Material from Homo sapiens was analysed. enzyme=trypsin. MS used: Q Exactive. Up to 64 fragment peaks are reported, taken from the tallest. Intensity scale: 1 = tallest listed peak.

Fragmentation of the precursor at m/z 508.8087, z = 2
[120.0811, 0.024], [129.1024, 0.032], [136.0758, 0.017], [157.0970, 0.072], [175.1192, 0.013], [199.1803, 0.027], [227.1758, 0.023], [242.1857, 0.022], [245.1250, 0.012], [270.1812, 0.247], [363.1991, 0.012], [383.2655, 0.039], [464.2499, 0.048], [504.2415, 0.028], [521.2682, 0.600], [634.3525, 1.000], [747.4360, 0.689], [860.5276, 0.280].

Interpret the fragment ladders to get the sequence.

The precursor sits at m/z 508.8087 with charge 2+, so the neutral mass is 1015.603 Da.

The y series is read from the C-terminus and starts from water plus a proton (19.018):
y1 175.1192: +156.1014 = R
y3 363.1991: +188.0799 = a gap (could be G + M, or S + T, in either order)
y4 464.2499: +101.0508 = T
y5 521.2682: +57.0183 = G
y6 634.3525: +113.0843 = L/I
y7 747.4360: +113.0835 = L/I
y8 860.5276: +113.0916 = L/I
Delta mass, final y ion to intact peptide (MH+): 156.08 = a gap (could be R, or G + V, in either order)

b series (read from the N-terminus; start 1.007, a proton):
b(n) 157.0970: +156.0897 = a gap (could be R, or G + V, in either order)
b(n) 270.1812: +113.0842 = L/I
b(n) 383.2655: +113.0843 = L/I

Reading, N- to C-terminus: [gap 156.0897]LLLGT[gap 188.0799]R (unresolved stretches are given as masses). Read L as L or I.

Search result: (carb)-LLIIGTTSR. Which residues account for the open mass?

156.0897 Da is (carb)-L, whose residues add up to 156.090.
188.0799 Da is TS, whose residues add up to 188.080.
Peptide mass: 1015.603 Da (calculated).

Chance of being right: 85%
Annotation: 175.1192: y1+ +R, 363.1991: y3+ +TS, 464.2499: y4+ +T, 521.2682: y5+ +G, 634.3525: y6+ +I, 747.4360: y7+ +I, 860.5276: y8+ +L, 157.0970: b1+ +(carb)-L, 270.1812: b2+ +L, 383.2655: b3+ +I, 245.1250: y2-NH3+, 504.2415: y5-NH3+, 129.1024: a1+, 242.1857: a2+, 199.1803: int LI-CO, 227.1758: int LI